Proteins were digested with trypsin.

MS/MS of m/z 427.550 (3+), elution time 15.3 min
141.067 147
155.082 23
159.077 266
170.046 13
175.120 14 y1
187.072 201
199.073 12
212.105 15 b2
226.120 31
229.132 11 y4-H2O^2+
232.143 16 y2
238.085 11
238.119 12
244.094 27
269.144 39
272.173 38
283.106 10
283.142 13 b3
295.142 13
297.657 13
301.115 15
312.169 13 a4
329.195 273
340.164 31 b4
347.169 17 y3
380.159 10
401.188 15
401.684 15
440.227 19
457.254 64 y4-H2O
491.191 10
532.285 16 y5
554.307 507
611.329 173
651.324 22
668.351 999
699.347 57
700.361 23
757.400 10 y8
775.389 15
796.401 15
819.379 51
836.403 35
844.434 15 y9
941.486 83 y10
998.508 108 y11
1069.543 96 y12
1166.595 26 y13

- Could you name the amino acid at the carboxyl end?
  It is arginine (R).

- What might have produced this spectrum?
  [Carbamidomethyl]-GPAGPSGPAGKDGR
Posterior probability: 85%
Alternatives: none close